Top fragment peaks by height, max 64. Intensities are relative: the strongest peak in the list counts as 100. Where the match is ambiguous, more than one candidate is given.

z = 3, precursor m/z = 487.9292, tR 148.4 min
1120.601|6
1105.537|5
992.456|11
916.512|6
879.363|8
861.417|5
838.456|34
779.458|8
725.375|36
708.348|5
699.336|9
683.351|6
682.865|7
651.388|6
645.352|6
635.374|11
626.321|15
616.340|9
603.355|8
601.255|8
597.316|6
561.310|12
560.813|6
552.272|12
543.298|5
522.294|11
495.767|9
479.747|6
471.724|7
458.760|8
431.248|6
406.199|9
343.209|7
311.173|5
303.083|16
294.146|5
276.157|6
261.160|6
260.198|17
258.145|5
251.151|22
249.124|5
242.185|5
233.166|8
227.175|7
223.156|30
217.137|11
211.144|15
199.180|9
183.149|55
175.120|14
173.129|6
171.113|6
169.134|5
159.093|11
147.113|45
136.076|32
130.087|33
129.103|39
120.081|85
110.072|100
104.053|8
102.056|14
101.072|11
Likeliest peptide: PIMGFHQMFLLK
Match probability: 99%
Molecular formula: C70H108N16O14S2
Monoisotopic mass: 1460.7672 Da
Precursor mass error: -1.0 ppm
Intensity explained: 55%
Cleavages seen: 9 of 11
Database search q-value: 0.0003
From protein: Nuclear transport factor 2 (NUTF2, P61970)
Location: 95-106
Stretches of unproven order: G4-F5, F9-L10
Annotation:
1120.601|6 y9
1105.537|5 ?
992.456|11 ?
916.512|6 y7
879.363|8 ?
861.417|5 ?
838.456|34 ?
779.458|8 y6
725.375|36 ?
708.348|5 ?
699.336|9 ?
683.351|6 ?
682.865|7 y11++
651.388|6 y5
645.352|6 ?
635.374|11 ?
626.321|15 y10++
616.340|9 ?
603.355|8 ?
601.255|8 ?
597.316|6 ?
561.310|12 ?
560.813|6 y9++
552.272|12 ?
543.298|5 ?
522.294|11 ?
495.767|9 ?
479.747|6 ?
471.724|7 b8++
458.760|8 y7++
431.248|6 ?
406.199|9 b7++
343.209|7 ?
311.173|5 ?
303.083|16 ?
294.146|5 ?
276.157|6 ?
261.160|6 int. FL
260.198|17 y2
258.145|5 ?
251.151|22 ?
249.124|5 ?
242.185|5 y2-H2O
233.166|8 int. FL-CO
227.175|7 int. LL
223.156|30 ?
217.137|11 ?
211.144|15 b2
199.180|9 int. LL-CO
183.149|55 a2
175.120|14 ?
173.129|6 ?
171.113|6 ?
169.134|5 ?
159.093|11 ?
147.113|45 y1
136.076|32 ?
130.087|33 y1-NH3
129.103|39 y1-H2O
120.081|85 F immonium
110.072|100 H immonium
104.053|8 M immonium
102.056|14 ?
101.072|11 Q immonium

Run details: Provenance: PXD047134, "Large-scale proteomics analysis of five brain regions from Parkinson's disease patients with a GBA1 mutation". Sample origin: Homo sapiens. Enzyme used for proteolysis: trypsin. Acquired on Q Exactive HF with HCD.